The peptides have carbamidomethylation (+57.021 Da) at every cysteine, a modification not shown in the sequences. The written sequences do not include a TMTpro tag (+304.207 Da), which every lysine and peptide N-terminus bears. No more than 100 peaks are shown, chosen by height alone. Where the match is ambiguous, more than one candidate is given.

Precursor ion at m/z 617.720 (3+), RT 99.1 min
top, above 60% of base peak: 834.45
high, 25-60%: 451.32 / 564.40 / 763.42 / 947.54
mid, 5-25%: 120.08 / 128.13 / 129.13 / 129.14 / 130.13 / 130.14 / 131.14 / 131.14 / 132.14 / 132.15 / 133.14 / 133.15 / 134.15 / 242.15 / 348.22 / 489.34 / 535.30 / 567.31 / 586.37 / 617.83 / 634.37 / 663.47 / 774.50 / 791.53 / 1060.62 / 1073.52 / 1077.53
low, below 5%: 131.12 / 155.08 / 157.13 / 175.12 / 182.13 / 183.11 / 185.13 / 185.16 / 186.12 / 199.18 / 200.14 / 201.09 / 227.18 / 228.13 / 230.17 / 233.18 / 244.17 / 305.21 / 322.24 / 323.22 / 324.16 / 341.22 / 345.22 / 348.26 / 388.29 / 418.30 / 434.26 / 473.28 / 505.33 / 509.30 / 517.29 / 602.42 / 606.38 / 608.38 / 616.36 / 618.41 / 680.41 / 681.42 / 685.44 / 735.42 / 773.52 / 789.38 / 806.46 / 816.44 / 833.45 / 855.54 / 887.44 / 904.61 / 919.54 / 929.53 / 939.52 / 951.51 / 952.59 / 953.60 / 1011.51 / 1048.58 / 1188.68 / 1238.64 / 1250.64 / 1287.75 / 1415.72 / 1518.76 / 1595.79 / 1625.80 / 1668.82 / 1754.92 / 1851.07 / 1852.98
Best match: ETVEALLQVLK
Certainty: 99%
Other possibilities: none
Formula: C72[13C]14H149N15[15N]4O24
Calculated mass: 1850.1374 Da
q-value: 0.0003
Measured neutral mass: 1850.138 Da
Residues whose order the peaks leave open: none
Peak annotations:
128.13,reporter
129.13,reporter
129.14,reporter
130.13,reporter
130.14,reporter
131.14,reporter
131.14,reporter
132.14,reporter
132.15,reporter
133.14,reporter
133.15,reporter
134.15,reporter
157.13,internal AL-CO
185.13,internal AL
199.18,internal LL-CO
200.14,internal QV-CO
201.09,internal EA
227.18,internal LL
228.13,internal QV
242.15,internal LQ
305.21,tag ion
341.22,internal LQV
434.26,b(1)
451.32,y(1)
517.29,b(2)-H2O
535.30,b(2)
564.40,y(2)
606.38,a(3)
634.37,b(3)
663.47,y(3)
735.42,a(4)
763.42,b(4)
773.52,y(4)-H2O
774.50,y(4)-NH3
791.53,y(4)
806.46,a(5)
816.44,b(5)-H2O
834.45,b(5)
904.61,y(5)
919.54,a(6)
929.53,b(6)-H2O
947.54,b(6)
1060.62,b(7)
1188.68,b(8)
1287.75,b(9)

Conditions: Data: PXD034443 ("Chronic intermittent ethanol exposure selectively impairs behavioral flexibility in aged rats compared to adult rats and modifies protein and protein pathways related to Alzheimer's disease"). organism=Rattus norvegicus. Conditions of this sample: material: hippocampus; time: aged (70 weeks old at start); tmt mix: ethanol gavage and water gavage rats; fraction: 15. Digestion: trypsin. Instrument of acquisition: Q Exactive HF.